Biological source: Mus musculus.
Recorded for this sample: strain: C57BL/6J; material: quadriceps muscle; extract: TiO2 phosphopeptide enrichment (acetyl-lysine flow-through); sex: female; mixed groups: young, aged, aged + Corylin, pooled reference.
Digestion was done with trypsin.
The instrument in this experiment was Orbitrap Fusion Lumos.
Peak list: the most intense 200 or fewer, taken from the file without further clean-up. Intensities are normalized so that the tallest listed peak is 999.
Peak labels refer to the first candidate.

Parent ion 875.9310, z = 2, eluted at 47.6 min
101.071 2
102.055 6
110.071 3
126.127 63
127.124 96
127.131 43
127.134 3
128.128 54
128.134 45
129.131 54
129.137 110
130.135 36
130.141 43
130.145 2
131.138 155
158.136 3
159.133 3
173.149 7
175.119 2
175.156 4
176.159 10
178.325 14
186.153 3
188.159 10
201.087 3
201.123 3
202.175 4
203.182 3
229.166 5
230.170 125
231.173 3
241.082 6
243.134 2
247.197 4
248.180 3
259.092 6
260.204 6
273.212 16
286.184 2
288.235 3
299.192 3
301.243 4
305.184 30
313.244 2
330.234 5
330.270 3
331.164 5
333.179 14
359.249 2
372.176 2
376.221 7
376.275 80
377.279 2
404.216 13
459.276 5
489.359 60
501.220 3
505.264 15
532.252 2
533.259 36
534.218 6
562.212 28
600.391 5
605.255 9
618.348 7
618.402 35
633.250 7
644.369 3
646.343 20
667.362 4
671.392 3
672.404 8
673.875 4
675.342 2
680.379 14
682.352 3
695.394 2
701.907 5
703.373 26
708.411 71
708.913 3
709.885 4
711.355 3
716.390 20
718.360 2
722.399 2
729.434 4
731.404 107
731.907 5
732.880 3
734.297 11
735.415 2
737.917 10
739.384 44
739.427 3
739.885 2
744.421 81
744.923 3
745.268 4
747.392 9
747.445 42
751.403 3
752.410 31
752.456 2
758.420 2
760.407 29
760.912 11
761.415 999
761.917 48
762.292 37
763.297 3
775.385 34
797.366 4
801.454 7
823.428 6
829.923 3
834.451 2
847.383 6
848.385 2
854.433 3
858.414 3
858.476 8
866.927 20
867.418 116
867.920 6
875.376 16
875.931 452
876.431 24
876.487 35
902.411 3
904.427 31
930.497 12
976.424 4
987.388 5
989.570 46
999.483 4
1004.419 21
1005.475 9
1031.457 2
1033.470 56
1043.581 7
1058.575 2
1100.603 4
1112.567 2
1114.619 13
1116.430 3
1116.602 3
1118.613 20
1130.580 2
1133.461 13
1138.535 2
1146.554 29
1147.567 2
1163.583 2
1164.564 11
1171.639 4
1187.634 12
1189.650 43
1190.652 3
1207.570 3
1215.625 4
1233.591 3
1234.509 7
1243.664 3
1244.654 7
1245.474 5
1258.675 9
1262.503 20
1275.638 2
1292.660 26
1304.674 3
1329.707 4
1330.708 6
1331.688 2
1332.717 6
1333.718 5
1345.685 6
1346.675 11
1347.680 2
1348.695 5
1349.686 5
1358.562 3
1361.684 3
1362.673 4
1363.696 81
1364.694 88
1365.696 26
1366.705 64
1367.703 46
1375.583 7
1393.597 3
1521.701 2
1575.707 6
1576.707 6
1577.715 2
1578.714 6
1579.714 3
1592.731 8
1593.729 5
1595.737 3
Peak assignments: 102.055 imm E; 126.127 reporter; 127.124 reporter; 127.131 reporter; 127.134 reporter; 128.128 reporter; 128.134 reporter; 129.131 reporter; 129.137 reporter; 130.135 reporter; 130.141 reporter; 130.145 reporter; 131.138 reporter; 230.170 whole tag; 231.173 whole tag M+1; 301.243 a1; 359.249 y1-NH3; 376.275 y1; 377.279 y1 M+1; 489.359 y2; 600.391 y3-H2O; 618.402 y3; 729.434 y4-H2O; 747.445 y4; 858.476 y5-H2O; 866.927 precursor-H2O++; 867.418 precursor-NH3++; 867.920 precursor-NH3++ M+1; 875.931 precursor++; 876.431 precursor++ M+1; 976.424 a6; 1004.419 b6; 1133.461 b7; 1234.509 a8; 1262.503 b8; 1375.583 b9
Proposed sequence: [+229.1629]-VFC[+47.9847]M[+15.9949]TEEELK[+229.1629]
ID confidence: outside chance, 35%
Precursor neutral mass: 1749.847 Da